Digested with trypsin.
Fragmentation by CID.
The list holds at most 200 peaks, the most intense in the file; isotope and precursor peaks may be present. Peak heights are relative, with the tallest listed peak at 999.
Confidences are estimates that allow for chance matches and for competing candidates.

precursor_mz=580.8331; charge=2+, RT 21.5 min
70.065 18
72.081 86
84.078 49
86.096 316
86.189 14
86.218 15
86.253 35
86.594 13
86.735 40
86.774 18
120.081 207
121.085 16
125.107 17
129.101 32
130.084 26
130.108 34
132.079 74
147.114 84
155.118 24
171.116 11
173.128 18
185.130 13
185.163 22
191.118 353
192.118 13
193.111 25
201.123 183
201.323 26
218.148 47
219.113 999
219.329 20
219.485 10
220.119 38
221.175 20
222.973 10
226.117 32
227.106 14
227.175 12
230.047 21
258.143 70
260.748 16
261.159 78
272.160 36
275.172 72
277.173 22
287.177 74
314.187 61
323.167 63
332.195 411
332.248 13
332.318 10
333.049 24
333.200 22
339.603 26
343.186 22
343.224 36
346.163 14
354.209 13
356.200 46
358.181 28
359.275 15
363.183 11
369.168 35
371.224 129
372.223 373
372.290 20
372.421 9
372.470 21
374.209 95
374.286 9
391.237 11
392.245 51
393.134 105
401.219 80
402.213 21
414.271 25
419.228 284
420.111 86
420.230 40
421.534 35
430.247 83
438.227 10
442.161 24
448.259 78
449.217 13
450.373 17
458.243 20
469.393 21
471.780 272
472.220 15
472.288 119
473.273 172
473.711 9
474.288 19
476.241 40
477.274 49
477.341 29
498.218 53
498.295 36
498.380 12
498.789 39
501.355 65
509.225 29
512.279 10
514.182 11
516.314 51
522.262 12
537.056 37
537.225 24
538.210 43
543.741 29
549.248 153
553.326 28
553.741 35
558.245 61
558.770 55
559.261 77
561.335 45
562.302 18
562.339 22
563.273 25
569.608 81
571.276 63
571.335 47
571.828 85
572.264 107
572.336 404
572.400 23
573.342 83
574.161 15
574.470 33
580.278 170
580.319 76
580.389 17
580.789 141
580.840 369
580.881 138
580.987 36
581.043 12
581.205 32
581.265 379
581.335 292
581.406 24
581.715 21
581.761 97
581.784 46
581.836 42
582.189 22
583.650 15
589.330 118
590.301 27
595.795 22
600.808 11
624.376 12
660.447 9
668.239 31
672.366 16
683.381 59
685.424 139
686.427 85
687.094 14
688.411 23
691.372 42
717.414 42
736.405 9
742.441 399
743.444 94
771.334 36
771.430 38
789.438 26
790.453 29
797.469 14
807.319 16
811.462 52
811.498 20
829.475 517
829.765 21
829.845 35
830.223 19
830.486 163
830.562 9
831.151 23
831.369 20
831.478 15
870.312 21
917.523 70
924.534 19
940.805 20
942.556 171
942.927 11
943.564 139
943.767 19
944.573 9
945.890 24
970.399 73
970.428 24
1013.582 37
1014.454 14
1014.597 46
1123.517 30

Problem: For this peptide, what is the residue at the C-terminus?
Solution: Lysine (K).

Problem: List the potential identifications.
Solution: FALSGIVTPGAK - 90%

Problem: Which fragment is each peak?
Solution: imm P 70.07, imm V 72.08, imm L/I 86.10, imm F 120.08, imm F iso1 121.09, y1-18 129.10, y1-17 130.08, y1 147.11, a2 191.12, y2-17 201.12, y2 218.15, b2 219.11, internal PGA 226.12, y3-17 258.14, internal ALS 272.16, y3 275.17, b3-18 314.19, b3 332.20, y4-18 354.21, y4 372.22, b4-18 401.22, b4 419.23, b4 iso1 420.23, b5-18 458.24, y10(2+) 471.78, y5 473.27, b5 476.24, y11-18(2+) 498.30, y11-17(2+) 498.79, a6 561.34, a6 iso1 562.34, b6-18 571.34, p-18(2+) 571.83, y6 572.34, y6 iso1 573.34, b6 589.33, y7 685.42, y7 iso1 686.43, b7 688.41, y8 742.44, y8 iso1 743.44, b8-18 771.43, b8 789.44, y9-18 811.46, y9 829.48, y10-18 924.53, y10 942.56, y10 iso1 943.56, y10 iso2 944.57, y11 1013.58

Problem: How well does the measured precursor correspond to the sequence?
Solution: The calculated m/z equals 580.8373; accordingly, the error equals -7.3 ppm.

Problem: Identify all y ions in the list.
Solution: y1, y2, y3, y4, y5, y6, y7, y8, y9, y10 and y11.

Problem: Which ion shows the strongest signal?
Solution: That peak, m/z 219.113, is b2: the first 2 residues (FA), charge 1+.